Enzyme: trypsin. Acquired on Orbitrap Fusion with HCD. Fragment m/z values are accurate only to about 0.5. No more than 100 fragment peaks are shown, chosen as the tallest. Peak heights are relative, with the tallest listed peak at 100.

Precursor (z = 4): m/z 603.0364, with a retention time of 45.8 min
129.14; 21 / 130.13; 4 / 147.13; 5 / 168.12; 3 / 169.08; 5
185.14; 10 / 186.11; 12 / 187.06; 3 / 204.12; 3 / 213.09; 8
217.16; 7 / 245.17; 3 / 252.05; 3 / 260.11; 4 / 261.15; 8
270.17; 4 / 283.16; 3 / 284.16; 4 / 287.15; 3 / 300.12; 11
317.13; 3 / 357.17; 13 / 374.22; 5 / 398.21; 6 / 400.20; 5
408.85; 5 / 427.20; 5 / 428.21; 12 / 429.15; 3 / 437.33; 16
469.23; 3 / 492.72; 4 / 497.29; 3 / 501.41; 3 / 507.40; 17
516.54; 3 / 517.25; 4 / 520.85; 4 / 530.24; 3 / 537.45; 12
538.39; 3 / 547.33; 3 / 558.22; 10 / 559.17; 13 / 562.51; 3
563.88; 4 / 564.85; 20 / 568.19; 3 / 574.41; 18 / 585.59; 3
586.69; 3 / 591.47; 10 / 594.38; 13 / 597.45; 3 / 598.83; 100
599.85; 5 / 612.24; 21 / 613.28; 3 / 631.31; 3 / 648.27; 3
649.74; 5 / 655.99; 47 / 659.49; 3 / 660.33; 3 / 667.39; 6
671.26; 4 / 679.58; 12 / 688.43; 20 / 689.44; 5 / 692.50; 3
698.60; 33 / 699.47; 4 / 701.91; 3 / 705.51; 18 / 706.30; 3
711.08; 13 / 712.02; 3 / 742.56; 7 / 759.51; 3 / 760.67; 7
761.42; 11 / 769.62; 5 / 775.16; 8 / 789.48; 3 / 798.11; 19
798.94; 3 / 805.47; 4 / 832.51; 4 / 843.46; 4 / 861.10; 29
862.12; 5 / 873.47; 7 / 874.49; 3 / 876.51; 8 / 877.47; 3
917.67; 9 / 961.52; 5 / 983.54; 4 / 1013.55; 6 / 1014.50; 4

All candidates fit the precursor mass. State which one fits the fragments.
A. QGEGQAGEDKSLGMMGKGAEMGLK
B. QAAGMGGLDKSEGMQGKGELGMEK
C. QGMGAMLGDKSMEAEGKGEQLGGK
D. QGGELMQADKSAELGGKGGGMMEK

It is C, QGMGAMLGDKSMEAEGKGEQLGGK. Totals of matched b and y ions: 13 for A, 14 for B, 28 for C and 13 for D.

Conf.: near certain, 99%
Marked peaks: 129.14 [y1-18], 147.13 [y1], 186.11 [b2], 204.12 [y2], 261.15 [y3], 300.12 [b3-17], 317.13 [b3], 357.17 [b4-17 or y4-17], 428.21 [b5-17], 429.15 [b5-17+i], 437.33 [y9^2], 537.45 [y11^2], 558.22 [b6-18], 559.17 [b6-17], 574.41 [y17^3], 598.83 [p-18^4], 612.24 [y18^3], 631.31 [y6], 655.99 [y19^3], 679.58 [y20^3 or b20^3], 688.43 [y7], 698.60 [y21^3], 711.08 [y14^2], 761.42 [y23^3], 861.10 [y17^2], 873.47 [y9], 874.49 [y9+i], 917.67 [y18^2]